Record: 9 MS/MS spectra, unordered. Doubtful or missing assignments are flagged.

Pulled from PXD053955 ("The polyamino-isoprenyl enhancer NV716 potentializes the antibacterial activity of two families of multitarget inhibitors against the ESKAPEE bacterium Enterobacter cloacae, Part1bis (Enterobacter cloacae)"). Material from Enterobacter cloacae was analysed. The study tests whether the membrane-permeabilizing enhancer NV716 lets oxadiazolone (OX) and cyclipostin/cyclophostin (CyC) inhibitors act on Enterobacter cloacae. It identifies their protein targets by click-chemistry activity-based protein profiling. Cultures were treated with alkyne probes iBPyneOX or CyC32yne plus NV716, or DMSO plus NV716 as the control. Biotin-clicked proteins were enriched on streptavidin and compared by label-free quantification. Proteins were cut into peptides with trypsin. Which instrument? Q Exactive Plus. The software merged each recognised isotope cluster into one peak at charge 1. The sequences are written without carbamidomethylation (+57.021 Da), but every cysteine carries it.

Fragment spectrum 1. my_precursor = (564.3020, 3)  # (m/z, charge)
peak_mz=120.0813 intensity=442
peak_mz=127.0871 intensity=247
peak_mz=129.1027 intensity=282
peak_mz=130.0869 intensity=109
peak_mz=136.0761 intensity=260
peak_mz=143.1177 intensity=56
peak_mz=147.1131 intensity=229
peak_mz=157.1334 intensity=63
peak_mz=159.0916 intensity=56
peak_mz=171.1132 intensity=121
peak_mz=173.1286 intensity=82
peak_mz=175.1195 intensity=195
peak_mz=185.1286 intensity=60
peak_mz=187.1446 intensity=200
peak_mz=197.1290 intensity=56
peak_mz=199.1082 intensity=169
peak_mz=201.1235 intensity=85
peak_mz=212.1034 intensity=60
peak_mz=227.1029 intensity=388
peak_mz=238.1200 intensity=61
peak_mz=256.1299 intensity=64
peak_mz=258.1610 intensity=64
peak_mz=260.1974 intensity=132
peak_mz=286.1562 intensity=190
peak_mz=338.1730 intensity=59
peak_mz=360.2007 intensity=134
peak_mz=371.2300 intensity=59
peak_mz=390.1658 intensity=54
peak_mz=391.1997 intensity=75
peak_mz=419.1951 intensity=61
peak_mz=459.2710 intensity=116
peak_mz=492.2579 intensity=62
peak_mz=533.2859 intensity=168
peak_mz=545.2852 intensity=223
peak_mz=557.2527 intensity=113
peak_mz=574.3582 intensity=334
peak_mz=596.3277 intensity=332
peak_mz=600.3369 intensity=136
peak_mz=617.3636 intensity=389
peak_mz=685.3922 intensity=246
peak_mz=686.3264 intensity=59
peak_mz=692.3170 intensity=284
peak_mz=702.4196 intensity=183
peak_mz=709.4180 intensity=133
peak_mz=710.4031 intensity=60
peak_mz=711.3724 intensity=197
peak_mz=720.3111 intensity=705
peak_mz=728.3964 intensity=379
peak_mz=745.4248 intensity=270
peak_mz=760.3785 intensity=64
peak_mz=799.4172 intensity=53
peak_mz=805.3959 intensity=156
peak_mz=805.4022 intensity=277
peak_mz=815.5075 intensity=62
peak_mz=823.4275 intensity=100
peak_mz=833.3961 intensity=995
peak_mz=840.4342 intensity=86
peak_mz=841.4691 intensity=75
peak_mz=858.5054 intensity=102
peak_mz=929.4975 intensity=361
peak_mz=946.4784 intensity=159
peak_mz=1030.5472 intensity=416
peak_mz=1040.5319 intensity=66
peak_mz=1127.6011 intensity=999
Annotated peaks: 833.3961 (b8), 720.3111 (b7), 120.0813 (imm F), 617.3636 (y5), 728.3964 (y6-NH3), 692.3170 (a7), 129.1027 (y1-H2O), 805.4022 (a8), 745.4248 (y6), 136.0761 (imm Y), 147.1131 (y1), 946.4784 (b9), 600.3369 (y5-NH3), 260.1974 (y2), 557.2527 (b6), 130.0869 (y1-NH3), 858.5054 (y7), 391.1997 (internal-GGYL), 371.2300 (y3-H2O)
Peptide matches:
  FASHGGYLLQGK[+43.0058]ELK [90%]
Monoisotopic mass: 1689.8839 Da; Backbone bonds with an ion: 7 of 14

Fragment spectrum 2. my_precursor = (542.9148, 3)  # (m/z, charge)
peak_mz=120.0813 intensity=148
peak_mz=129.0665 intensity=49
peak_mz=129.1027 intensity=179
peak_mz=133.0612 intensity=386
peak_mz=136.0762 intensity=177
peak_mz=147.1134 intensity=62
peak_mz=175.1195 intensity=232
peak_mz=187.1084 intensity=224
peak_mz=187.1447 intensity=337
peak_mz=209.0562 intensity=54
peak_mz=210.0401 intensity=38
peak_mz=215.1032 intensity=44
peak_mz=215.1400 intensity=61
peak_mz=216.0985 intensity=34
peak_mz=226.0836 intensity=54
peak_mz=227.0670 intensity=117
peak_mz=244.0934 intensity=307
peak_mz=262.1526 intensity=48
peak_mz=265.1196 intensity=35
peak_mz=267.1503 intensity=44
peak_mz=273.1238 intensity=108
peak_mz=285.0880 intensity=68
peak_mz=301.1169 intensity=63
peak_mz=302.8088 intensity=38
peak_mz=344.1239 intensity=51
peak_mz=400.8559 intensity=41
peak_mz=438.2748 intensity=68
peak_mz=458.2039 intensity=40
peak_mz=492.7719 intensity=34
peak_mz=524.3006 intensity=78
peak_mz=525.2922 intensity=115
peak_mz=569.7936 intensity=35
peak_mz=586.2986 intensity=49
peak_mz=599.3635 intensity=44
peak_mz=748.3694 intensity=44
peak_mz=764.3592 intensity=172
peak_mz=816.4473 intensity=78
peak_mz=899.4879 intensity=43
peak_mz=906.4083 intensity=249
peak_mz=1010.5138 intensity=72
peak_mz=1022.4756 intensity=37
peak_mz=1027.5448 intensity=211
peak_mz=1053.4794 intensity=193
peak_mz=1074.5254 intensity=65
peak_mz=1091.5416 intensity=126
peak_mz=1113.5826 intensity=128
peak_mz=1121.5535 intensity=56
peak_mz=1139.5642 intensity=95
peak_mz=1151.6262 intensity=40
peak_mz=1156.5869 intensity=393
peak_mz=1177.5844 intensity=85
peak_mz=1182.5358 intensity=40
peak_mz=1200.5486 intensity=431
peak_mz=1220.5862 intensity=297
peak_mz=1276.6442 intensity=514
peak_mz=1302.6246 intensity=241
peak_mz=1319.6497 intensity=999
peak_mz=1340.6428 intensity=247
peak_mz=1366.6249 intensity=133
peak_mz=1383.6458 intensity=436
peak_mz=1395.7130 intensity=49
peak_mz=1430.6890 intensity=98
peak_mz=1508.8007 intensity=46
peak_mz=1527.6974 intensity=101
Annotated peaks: 1319.6497 (y10-CH4SO), 1383.6458 (y10), 1156.5869 (y9-CH4SO), 244.0934 (b2), 1220.5862 (y9), 175.1195 (y1), 1027.5448 (y8-CH4SO), 136.0762 (imm Y), 1366.6249 (y10-NH3), 1091.5416 (y8), 227.0670 (b2-NH3), 816.4473 (y6), 226.0836 (b2-H2O), 899.4879 (y7-CH4SO), 216.0985 (a2)
Peptide matches:
  DQYEQM[+15.9949]AEK[+43.0058]NRR [25%]
  another sequence or form [75%]

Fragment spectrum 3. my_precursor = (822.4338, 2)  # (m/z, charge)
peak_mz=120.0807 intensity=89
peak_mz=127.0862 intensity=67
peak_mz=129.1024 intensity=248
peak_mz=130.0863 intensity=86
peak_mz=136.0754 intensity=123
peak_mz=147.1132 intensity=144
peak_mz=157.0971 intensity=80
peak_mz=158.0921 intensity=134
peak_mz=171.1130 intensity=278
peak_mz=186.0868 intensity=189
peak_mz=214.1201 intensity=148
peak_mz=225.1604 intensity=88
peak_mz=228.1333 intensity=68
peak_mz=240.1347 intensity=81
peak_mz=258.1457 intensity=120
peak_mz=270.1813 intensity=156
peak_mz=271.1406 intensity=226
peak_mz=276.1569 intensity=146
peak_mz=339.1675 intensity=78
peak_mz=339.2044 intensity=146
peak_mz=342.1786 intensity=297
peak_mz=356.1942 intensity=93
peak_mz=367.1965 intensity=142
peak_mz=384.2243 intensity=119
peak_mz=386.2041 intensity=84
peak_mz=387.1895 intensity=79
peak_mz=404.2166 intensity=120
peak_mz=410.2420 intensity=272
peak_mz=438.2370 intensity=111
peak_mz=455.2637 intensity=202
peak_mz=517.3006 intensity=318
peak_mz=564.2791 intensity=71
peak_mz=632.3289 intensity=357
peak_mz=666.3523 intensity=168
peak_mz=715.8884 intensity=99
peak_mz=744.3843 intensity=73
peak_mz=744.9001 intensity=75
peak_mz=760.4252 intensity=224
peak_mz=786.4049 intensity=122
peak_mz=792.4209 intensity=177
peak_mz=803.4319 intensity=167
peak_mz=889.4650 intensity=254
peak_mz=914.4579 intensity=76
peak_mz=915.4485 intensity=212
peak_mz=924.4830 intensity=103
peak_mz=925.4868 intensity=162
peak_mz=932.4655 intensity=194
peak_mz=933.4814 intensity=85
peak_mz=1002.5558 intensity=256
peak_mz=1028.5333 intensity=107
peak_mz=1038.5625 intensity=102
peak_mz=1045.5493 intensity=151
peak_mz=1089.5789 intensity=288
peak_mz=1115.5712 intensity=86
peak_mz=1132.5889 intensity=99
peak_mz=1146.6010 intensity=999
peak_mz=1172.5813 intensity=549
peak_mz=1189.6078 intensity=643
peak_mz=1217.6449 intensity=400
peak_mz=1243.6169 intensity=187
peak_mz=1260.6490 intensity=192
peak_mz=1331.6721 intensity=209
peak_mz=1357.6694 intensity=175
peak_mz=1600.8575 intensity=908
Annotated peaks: 1189.6078 (y10), 1172.5813 (y10-NH3), 632.3289 (y5), 517.3006 (y4), 342.1786 (internal-GVNA), 171.1130 (b2), 129.1024 (y1-H2O), 271.1406 (internal-GVN), 915.4485 (y7-NH3), 455.2637 (b5), 932.4655 (y7), 1260.6490 (y11), 186.0868 (internal-NA), 1243.6169 (y11-NH3), 1357.6694 (y12-NH3), 803.4319 (y6), 270.1813 (b3), 1045.5493 (y8), 214.1201 (internal-VN), 276.1569 (y2), 147.1132 (y1), 367.1965 (b4-NH3), 158.0921 (internal-NA-CO), 786.4049 (y6-NH3), 404.2166 (y3), 258.1457 (y2-H2O), 384.2243 (b4), 438.2370 (b5-NH3), 1028.5333 (y8-NH3), 1132.5889 (y9), 1115.5712 (y9-NH3), 130.0863 (y1-NH3), 386.2041 (y3-H2O), 157.0971 (internal-GV), 387.1895 (y3-NH3), 914.4579 (y7-H2O)
Peptide matches:
  IGVNAGSLEK[+43.0058]DLQEK [90%]
Monoisotopic mass: 1642.8526 Da; Backbone bonds with an ion: 13 of 14; Protein's organism: Enterobacter cloacae

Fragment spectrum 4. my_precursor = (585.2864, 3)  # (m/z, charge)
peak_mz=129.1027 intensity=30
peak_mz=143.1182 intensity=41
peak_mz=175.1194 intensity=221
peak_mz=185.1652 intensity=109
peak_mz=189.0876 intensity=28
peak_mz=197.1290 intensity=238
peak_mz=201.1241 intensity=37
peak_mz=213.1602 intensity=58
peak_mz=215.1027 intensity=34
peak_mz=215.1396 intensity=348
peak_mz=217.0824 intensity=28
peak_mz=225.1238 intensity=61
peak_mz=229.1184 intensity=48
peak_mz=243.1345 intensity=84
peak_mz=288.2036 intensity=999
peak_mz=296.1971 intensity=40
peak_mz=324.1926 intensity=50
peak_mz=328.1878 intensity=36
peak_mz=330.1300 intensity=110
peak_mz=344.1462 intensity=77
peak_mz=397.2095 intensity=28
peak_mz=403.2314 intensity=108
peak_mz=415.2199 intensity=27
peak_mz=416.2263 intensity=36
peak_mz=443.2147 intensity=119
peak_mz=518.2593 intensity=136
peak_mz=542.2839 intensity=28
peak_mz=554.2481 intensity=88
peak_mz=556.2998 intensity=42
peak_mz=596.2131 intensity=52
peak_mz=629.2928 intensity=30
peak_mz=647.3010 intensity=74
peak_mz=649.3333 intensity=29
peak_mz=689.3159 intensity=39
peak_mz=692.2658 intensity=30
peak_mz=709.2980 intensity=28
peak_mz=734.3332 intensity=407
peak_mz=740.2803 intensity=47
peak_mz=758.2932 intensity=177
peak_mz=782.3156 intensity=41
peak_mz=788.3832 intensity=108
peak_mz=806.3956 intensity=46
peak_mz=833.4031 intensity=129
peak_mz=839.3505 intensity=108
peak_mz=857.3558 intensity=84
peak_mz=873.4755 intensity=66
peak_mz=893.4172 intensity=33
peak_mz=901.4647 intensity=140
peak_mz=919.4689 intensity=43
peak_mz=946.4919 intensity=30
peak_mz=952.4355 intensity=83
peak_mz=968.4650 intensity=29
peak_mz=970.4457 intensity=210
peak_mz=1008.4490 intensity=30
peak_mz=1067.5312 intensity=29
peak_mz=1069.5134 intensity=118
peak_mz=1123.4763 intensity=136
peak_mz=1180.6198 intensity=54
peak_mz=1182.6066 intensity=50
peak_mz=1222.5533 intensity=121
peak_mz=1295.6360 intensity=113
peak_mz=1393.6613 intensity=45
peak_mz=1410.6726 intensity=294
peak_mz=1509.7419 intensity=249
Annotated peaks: 288.2036 (y2), 734.3332 (y6), 215.1396 (a2), 175.1194 (y1), 518.2593 (y4), 833.4031 (y7), 185.1652 (internal-LV-CO), 403.2314 (y3), 243.1345 (b2), 344.1462 (internal-DDI), 647.3010 (y5), 225.1238 (b2-H2O), 213.1602 (internal-LV), 596.2131 (b5), 324.1926 (b3-H2O), 229.1184 (internal-DI), 201.1241 (internal-DI-CO), 328.1878 (internal-LVD), 215.1027 (internal-VD), 629.2928 (y5-H2O), 946.4919 (y8), 189.0876 (internal-SE-CO), 709.2980 (b6), 217.0824 (internal-SE)
Peptide matches:
  ELVDDIVLVSEDDIR and an aluminium ion in place of three protons (+23.958 Da), position not fixed by the fragments [90%]

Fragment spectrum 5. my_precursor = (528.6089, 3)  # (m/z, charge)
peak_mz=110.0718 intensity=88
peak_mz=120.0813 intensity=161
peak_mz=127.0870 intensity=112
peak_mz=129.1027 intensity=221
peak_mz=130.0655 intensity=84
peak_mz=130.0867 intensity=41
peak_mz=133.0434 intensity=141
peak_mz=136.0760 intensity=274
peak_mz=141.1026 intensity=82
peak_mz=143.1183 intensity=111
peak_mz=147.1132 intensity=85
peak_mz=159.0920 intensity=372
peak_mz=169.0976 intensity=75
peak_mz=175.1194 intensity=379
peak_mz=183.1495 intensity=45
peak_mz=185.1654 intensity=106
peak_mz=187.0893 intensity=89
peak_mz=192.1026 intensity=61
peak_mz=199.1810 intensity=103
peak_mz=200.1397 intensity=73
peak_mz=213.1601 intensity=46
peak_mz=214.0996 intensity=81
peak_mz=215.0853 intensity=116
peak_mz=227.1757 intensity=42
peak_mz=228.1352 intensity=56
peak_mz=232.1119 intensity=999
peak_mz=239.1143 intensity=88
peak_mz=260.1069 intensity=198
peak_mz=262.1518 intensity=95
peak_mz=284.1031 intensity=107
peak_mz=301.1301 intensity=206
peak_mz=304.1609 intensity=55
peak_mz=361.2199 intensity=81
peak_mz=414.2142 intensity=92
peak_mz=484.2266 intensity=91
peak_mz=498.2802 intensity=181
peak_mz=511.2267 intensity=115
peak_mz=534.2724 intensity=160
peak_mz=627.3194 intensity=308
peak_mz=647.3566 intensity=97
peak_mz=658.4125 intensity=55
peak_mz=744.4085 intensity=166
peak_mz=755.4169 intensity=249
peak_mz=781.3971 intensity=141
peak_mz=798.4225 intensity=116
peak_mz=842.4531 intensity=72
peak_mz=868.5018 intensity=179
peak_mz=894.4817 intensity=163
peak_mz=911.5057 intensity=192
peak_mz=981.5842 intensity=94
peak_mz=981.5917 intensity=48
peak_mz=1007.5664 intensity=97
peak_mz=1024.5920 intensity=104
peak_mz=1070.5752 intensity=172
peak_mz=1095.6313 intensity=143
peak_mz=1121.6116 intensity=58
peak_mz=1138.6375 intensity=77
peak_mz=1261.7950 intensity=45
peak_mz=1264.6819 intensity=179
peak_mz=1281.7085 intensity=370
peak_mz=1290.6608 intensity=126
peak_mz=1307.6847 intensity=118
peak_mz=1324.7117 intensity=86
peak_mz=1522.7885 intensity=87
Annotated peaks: 232.1119 (a2), 175.1194 (y1), 159.0920 (imm W), 627.3194 (y5), 301.1301 (internal-WN), 260.1069 (b2), 911.5057 (y7), 498.2802 (y4), 894.4817 (y7-NH3), 133.0434 (a1), 781.3971 (y6-NH3), 1307.6847 (y10-NH3), 798.4225 (y6), 1024.5920 (y8), 199.1810 (internal-LL-CO), 1007.5664 (y8-NH3), 262.1518 (y2), 414.2142 (internal-WNL), 110.0718 (imm H), 1324.7117 (y10), 361.2199 (y3), 1138.6375 (y9), 200.1397 (internal-NL-CO), 1121.6116 (y9-NH3), 228.1352 (internal-NL), 227.1757 (internal-LL)
Peptide matches:
  CVWNLLK[+43.0058]EHVSR [90%]
Monoisotopic mass: 1582.8038 Da; Backbone bonds with an ion: 10 of 11

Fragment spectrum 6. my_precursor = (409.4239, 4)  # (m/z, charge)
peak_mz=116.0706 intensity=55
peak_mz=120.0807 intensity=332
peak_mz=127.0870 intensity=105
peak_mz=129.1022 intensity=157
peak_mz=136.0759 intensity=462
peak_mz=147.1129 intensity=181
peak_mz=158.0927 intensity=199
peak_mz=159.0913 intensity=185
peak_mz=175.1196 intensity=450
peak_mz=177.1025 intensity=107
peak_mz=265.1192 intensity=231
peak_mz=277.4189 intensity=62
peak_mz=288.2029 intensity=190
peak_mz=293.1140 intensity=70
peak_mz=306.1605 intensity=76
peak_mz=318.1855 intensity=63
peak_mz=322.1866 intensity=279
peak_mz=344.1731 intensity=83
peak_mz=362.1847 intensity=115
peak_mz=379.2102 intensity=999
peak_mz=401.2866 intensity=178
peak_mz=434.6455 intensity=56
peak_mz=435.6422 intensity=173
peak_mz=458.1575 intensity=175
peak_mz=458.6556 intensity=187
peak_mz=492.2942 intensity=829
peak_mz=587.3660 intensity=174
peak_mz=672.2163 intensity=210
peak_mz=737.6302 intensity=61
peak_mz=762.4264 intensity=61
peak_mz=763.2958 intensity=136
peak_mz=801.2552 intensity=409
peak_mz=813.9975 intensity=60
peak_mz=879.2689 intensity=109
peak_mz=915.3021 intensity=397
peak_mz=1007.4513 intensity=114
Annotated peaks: 379.2102 (y3), 492.2942 (y4), 136.0759 (imm Y), 175.1196 (y1), 801.2552 (b6), 915.3021 (b7), 120.0807 (imm F), 322.1866 (y2), 265.1192 (a2), 672.2163 (b5), 158.0927 (y1-NH3), 362.1847 (y3-NH3), 293.1140 (b2)
Peptide matches:
  YEPEEENPMLGFR with an aluminium ion in place of three protons (+23.958 Da) (unlocalised) [90%]

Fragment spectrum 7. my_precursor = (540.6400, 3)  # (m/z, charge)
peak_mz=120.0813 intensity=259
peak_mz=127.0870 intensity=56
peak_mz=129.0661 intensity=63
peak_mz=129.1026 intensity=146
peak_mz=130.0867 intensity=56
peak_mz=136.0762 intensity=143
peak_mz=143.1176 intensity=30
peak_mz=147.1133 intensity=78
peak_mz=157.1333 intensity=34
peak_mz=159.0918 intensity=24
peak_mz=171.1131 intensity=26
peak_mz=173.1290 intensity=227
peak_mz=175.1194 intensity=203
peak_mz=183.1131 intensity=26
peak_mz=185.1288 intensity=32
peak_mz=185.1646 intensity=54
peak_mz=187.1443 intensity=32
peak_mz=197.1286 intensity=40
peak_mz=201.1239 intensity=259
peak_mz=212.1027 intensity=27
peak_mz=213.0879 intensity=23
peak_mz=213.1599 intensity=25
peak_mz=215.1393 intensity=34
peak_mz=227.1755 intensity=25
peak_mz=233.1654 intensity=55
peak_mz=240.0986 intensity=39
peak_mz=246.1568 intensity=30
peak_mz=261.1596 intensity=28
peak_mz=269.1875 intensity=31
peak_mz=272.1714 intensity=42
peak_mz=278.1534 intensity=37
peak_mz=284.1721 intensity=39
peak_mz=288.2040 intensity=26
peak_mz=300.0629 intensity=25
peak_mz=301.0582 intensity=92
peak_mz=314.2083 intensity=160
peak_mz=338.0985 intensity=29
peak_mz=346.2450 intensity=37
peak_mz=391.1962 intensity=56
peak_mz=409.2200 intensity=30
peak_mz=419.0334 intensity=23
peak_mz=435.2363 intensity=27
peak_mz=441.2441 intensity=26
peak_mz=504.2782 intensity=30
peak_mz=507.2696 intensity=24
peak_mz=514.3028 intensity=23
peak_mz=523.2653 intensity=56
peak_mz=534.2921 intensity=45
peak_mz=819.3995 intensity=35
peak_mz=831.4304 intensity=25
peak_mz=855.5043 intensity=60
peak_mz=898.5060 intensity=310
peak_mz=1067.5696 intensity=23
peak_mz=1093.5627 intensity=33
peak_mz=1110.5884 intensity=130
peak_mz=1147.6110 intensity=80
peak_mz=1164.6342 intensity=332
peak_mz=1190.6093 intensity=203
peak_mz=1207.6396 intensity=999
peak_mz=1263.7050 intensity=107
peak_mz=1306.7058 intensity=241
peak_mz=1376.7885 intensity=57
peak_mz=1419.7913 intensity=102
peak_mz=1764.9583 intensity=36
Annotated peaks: 1207.6396 (y10), 898.5060 (y7), 201.1239 (b2), 1306.7058 (y11), 173.1290 (a2), 175.1194 (y1), 1190.6093 (y10-NH3), 314.2083 (b3), 1110.5884 (y9), 1419.7913 (y12), 185.1646 (internal-IV-CO), 197.1286 (internal-VP), 1093.5627 (y9-NH3), 183.1131 (b2-H2O), 441.2441 (y7-NH3²⁺), 213.1599 (internal-IV), 227.1755 (internal-LI), 507.2696 (y8²⁺), 213.0879 (internal-PD)
Peptide matches:
  SLIVPPDAPMRPK[+43.0058]R [60%]
  another sequence or form [40%]

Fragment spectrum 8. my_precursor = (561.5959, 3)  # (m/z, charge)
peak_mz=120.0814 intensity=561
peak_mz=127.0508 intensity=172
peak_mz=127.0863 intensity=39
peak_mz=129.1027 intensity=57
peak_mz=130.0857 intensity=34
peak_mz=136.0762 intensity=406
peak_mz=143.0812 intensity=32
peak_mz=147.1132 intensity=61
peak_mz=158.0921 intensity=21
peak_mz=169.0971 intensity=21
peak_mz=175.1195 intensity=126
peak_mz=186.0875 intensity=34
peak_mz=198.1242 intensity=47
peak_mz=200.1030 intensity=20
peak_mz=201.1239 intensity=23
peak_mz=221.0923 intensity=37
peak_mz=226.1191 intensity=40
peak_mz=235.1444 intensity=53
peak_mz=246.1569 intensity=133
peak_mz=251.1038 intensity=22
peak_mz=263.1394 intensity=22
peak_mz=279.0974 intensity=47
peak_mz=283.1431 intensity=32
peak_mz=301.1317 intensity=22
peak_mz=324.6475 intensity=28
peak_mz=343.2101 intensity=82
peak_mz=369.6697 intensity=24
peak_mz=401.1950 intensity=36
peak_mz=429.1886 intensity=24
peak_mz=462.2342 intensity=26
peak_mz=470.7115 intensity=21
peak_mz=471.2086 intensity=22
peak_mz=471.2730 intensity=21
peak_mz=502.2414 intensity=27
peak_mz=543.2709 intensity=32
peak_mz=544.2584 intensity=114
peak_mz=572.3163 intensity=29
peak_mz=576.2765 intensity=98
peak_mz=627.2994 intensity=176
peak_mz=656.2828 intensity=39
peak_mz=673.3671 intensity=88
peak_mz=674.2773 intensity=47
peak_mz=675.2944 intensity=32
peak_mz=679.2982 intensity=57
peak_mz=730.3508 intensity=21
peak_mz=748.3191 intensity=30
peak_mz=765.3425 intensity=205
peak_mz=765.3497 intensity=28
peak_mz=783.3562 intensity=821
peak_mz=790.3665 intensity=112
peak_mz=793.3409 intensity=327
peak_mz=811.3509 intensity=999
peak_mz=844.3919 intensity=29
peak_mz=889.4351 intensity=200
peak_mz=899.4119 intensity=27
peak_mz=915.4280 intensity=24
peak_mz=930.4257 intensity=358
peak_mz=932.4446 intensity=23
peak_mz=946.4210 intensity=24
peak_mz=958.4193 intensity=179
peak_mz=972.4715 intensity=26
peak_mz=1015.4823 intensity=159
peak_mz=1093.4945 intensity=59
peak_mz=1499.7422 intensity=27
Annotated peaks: 136.0762 (imm Y), 175.1195 (y1), 544.2584 (y10-NH3²⁺), 576.2765 (y5), 143.0812 (b2), 844.3919 (y7-NH3), 502.2414 (y9²⁺), 462.2342 (y4), 915.4280 (y8-NH3), 932.4446 (y8), 158.0921 (y1-NH3), 730.3508 (y6-NH3)
Peptide matches:
  AAYDSATAANK[+43.0058]NASER [40%]
  another sequence or form [60%]

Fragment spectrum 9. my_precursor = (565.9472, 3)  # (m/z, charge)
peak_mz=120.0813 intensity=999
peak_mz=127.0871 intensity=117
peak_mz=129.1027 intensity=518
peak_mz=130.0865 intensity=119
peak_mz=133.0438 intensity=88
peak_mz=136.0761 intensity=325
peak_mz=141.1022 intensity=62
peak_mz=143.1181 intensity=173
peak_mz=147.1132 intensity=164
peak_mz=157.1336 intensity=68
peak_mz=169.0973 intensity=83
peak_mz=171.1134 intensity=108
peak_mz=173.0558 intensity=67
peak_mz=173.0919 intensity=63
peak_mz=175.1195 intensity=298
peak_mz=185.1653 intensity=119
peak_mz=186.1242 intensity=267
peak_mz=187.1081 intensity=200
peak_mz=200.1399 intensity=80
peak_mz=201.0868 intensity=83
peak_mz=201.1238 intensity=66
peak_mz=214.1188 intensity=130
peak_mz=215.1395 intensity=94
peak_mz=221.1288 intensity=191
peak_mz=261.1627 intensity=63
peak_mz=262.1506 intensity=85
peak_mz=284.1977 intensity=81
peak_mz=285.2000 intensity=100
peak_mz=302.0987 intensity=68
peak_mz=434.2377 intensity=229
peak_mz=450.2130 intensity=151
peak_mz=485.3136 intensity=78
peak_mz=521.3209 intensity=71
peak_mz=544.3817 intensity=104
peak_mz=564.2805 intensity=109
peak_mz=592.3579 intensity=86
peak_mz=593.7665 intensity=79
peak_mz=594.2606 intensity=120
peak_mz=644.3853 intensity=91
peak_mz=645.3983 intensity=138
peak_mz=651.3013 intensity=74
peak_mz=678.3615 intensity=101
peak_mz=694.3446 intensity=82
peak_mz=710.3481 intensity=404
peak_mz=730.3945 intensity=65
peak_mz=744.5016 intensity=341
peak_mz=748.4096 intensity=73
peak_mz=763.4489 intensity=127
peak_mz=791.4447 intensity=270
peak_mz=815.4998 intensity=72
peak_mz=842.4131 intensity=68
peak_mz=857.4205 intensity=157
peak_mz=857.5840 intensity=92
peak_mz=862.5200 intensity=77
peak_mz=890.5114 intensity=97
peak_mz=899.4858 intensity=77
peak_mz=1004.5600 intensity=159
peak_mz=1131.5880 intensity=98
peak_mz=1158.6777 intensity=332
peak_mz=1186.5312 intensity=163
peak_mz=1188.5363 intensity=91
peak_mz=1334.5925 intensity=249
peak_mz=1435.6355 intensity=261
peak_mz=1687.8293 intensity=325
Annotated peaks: 120.0813 (imm F), 710.3481 (y6), 175.1195 (y1), 434.2377 (y4), 857.4205 (y7), 133.0438 (imm C(cam)), 592.3579 (b5), 694.3446 (y12²⁺), 284.1977 (internal-VIA), 521.3209 (b4), 261.1627 (b4²⁺)
Peptide matches:
  HK[+43.0058]VIASCFFEASTR [50%]
  [+43.0058]-HKVIASCFFEASTR [35%]
  another sequence or form [15%]
Positional isomers that this scan does not fully resolve.